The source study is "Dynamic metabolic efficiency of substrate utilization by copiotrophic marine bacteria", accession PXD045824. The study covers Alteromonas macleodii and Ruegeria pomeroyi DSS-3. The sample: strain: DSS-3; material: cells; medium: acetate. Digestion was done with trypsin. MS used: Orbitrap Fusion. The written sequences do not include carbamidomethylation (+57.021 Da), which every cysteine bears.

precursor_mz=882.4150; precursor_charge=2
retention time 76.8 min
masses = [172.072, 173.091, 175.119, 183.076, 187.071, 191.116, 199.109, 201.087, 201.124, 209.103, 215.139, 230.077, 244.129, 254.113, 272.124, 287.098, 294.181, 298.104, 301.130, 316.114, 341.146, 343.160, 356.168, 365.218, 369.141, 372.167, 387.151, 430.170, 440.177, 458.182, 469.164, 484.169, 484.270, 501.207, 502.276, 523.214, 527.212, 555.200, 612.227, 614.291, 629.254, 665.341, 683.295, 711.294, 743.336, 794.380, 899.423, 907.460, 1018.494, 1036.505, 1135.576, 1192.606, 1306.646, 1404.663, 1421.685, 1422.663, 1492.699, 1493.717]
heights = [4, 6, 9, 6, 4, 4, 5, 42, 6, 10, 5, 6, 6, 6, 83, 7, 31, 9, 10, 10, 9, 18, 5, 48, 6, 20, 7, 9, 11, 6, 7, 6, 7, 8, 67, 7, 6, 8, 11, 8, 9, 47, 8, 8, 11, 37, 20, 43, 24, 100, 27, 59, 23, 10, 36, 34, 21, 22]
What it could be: {"AAEADNGVEIEYHAFK": "almost certain"}
PTMs: none
Precursor mass error: -0.4 ppm
Explained intensity: 83%
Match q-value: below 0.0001
Protein: Putrescine-binding periplasmic protein (potF, Q5LMU3)
Protein positions: 246-261
Organism: Ruegeria pomeroyi
Precursor neutral mass: 1762.815 Da
Stretches of unproven order: A1-E3, F15-K16
Explained peaks: {"294.181": "y2", "365.218": "y3", "502.276": "y4", "665.341": "y5", "794.380": "y6", "907.460": "y7", "1036.505": "y8", "1135.576": "y9", "1192.606": "y10", "1306.646": "y11", "1421.685": "y12", "1492.699": "y13", "272.124": "b3", "343.160": "b4", "458.182": "b5", "629.254": "b7", "1018.494": "y8-H2O", "1404.663": "y12-NH3", "254.113": "b3-H2O", "440.177": "b5-H2O", "555.200": "b6-NH3", "612.227": "b7-NH3", "711.294": "b8-NH3", "244.129": "a3", "172.072": "NG internal", "173.091": "AE-CO internal", "183.076": "AE-H2O internal", "187.071": "AD internal", "201.087": "AE internal", "209.103": "HA internal", "230.077": "DN internal", "287.098": "DNG internal", "298.104": "EAD-H2O internal", "301.130": "YH internal", "316.114": "EAD internal", "356.168": "HAF internal", "372.167": "YHA internal", "387.151": "AEAD internal", "430.170": "EYH internal", "501.207": "EYHA internal"}